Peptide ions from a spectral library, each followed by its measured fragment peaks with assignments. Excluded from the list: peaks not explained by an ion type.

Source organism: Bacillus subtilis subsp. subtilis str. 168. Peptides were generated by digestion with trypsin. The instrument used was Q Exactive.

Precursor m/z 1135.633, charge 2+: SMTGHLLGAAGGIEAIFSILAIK
1) 110.072   16.5% (H immonium)
2) 120.081   7.6% (F immonium)
3) 129.102   11.9% (y1-18)
4) 130.086   9.1% (y1-17)
5) 147.113   21.7% (y1)
6) 157.134   4.8% (int(AI-28))
7) 167.093   3.7% (int(GH-28))
8) 185.129   5.1% (int(AI))
9) 195.088   5.7% (int(GH))
10) 223.155   4.2% (int(HL-28))
11) 242.187   3.3% (y2-18)
12) 251.151   7.6% (int(HL))
13) 260.197   21.9% (y2)
14) 296.135   8.3% (int(TGH))
15) 298.213   3.4% (int(ILA))
16) 308.172   8.4% (int(GHL))
17) 314.170   3.2% (int(IEA))
18) 330.182   8.1% (int(IFS-18))
19) 331.234   26.8% (y3)
20) 348.192   3.0% (int(IFS))
21) 385.246   4.3% (int(SILA))
22) 409.220   6.8% (int(TGHL))
23) 421.256   3.4% (int(GHLL))
24) 444.319   31.5% (y4)
25) 486.213   39.9% (a5)
26) 496.193   7.7% (b5-18)
27) 514.209   64.1% (b5)
28) 557.404   7.3% (y5)
29) 599.298   44.7% (a6)
30) 609.278   16.1% (b6-18)
31) 627.293   95.2% (b6)
32) 644.435   15.6% (y6)
33) 674.844   3.9% (b15-18^2)
34) 712.384   16.6% (a7)
35) 722.369   15.2% (b7-18)
36) 740.380   75.0% (b7)
37) 791.508   16.0% (y7)
38) 797.399   19.0% (b8)
39) 840.441   7.9% (a9)
40) 850.424   2.8% (b9-18)
41) 868.436   29.3% (b9)
42) 904.591   4.0% (y8)
43) 904.974   6.1% (b19-18^2)
44) 939.472   28.7% (b10)
45) 975.634   4.5% (y9)
46) 996.494   9.3% (b11)
47) 1053.513   6.5% (b12)
48) 1104.667   8.9% (y10)
49) 1166.596   17.6% (b13)
50) 1274.779   5.6% (y12)
51) 1277.637   3.2% (b14-18)
52) 1295.644   40.1% (b14)
53) 1331.794   32.6% (y13)
54) 1338.689   6.6% (a15)
55) 1366.679   66.0% (b15)
56) 1402.829   27.8% (y14)
57) 1451.761   5.9% (a16)
58) 1461.758   3.6% (b16-18)
59) 1473.870   11.2% (y15)
60) 1479.761   11.4% (b16)
61) 1530.890   50.6% (y16)
62) 1608.827   3.6% (b17-18)
63) 1626.844   14.4% (b17)
64) 1643.975   35.8% (y17)
65) 1695.856   22.0% (b18-18)
66) 1713.864   10.4% (b18)
67) 1757.067   6.8% (y18)
68) 1894.117   7.9% (y19)
69) 1940.032   6.0% (b20)
70) 2052.174   5.8% (y21)
71) 2270.260   100.0% (prec)
Est. probability: 0.99